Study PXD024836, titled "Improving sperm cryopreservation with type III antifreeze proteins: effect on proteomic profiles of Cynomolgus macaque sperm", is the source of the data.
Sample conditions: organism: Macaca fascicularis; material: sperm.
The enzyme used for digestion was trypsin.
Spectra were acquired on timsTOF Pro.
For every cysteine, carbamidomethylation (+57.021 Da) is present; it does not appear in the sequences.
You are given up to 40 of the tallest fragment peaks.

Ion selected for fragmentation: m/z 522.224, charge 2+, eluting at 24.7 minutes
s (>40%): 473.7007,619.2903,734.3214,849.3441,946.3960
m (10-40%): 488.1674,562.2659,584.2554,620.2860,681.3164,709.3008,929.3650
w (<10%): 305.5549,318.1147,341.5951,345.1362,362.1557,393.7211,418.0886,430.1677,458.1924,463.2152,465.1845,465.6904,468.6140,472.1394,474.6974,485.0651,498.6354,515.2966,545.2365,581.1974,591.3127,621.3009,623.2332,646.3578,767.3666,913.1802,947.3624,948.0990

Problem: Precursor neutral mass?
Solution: Neutral mass = 2 × (m/z − 1.00728) = 1042.433 Da.

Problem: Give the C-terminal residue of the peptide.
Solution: R, that is, arginine.

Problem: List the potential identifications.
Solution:
* PPDDGNLCR, firm

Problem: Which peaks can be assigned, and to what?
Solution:
ion	m/z
y8-NH3++	465.1845
y8-NH3++ isotope	465.6904
y8++	473.7007
y4	562.2659
y5	619.2903
a7	681.3164
b7	709.3008
y6	734.3214
y7	849.3441
y8-NH3	929.3650
y8	946.3960

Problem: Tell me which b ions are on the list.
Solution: b7.

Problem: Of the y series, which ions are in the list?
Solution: y4, y5, y6, y7 and y8.

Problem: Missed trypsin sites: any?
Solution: No.

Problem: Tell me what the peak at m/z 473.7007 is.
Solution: The peak at m/z 473.7007 is the ion y8++, which here means the last 8 residues (PDDGNLCR), charge 2+.